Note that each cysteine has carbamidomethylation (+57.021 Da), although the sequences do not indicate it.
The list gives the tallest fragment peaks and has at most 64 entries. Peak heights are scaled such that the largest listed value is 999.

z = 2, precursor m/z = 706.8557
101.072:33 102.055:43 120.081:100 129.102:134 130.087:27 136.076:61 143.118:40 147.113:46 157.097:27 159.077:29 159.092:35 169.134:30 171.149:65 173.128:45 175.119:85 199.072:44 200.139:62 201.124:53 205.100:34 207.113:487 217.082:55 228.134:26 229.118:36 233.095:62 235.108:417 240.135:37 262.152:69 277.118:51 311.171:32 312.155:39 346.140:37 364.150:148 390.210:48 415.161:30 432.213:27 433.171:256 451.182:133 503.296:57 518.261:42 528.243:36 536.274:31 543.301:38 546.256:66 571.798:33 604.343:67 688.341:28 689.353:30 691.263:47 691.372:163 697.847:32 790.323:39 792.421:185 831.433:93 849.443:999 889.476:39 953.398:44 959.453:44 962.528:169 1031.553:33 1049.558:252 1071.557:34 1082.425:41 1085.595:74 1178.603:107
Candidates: {"SFESIGTSTLQSR": "99%"}
Modified residues: none | Monoisotopic mass: 1411.6943 Da | Mass error: +1.8 ppm | Explained intensity: 75% | Bond coverage: 11 of 12 | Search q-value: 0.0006 | Order not fixed by the main ion series: S1-F2
Matched peaks: y1 +R = 175.119 | y2 +S = 262.152 | y3 +Q = 390.210 | y4 +L = 503.296 | y5 +T = 604.343 | y6 +S = 691.372 | y7 +T = 792.421 | y8 +G = 849.443 | y9 +I = 962.528 | y10 +S = 1049.558 | y11 +E = 1178.603 | b2 +SF = 235.108 | b3 +E = 364.150 | b4 +S = 451.182 | y8-H2O = 831.433 | y10-H2O = 1031.553 | b3-H2O = 346.140 | b4-H2O = 433.171 | b5-H2O = 546.256 | a2 = 207.113 | precursor-H2O²⁺ = 697.847 | internal GT = 159.077 | internal SI-CO = 173.128 | internal ES-H2O = 199.072 | internal SI = 201.124 | internal ES = 217.082 | internal FE = 277.118 | imm. Q = 101.072 | imm. E = 102.055 | imm. F = 120.081

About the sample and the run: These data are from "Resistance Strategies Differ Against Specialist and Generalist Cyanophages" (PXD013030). Experimental condition: organism: Synechococcus; treatment: cyanophage infection. The proteins underwent trypsin digestion. Spectra from Q Exactive, fragmentation method HCD.